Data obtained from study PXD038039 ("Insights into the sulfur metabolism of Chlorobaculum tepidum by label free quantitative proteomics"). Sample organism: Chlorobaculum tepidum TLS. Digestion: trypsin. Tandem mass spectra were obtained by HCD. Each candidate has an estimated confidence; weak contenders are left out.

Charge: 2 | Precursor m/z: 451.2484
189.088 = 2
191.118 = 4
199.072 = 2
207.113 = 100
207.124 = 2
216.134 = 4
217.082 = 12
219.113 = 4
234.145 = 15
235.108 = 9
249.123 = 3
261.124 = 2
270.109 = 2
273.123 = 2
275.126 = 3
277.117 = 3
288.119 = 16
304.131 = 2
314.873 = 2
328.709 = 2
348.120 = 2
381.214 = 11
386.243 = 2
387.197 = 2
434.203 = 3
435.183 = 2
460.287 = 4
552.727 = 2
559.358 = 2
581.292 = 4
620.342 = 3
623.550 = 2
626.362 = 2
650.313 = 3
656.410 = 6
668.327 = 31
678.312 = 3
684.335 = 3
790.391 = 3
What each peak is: 460.29 y4 | 559.36 y5 | 656.41 y6 | 328.71 y6 2+
Putative peptide: MNPVLTAR (confidence 90%)
Chemical formula: C38H68N12O11S | Calculated mass: 900.4851 Da | Matched intensity: 5% | Bonds covered: 3 of 7 | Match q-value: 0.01 | From protein: Bifunctional NAD(P)H-hydrate repair enzyme (nnrE, Q8KD16) | Taxon: Chlorobaculum tepidum